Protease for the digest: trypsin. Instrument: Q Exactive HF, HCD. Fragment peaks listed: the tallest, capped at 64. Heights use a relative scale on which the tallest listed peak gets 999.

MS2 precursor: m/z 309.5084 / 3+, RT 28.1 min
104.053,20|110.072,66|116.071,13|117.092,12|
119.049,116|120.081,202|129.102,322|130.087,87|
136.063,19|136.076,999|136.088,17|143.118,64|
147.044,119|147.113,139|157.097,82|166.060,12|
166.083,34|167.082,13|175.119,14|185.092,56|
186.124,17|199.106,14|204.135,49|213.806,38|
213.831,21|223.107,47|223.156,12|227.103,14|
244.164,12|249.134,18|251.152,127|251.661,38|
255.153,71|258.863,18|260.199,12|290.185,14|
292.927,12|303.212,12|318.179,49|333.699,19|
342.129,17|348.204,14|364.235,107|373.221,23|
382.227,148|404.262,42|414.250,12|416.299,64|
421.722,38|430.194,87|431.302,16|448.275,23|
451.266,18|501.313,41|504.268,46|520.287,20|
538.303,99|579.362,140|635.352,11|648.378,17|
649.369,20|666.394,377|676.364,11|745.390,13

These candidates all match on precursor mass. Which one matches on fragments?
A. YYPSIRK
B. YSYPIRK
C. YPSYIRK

C
Count of matched b and y ions: 4 for A, 4 for B and 8 for C.

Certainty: 99%
Peak assignments: 129.10 y_1-H2O, 130.09 y_1-NH3, 136.08 immonium Y, 147.11 y_1, 157.10 int. PS-CO, 167.08 int. PS-H2O, 185.09 int. PS, 255.15 y_6 3+, 290.19 y_4 2+, 303.21 y_2, 333.70 y_5 2+, 373.22 y_6-H2O 2+, 382.23 y_6 2+, 416.30 y_3, 520.29 int. SYIR, 579.36 y_4, 648.38 y_5-H2O, 649.37 y_5-NH3, 666.39 y_5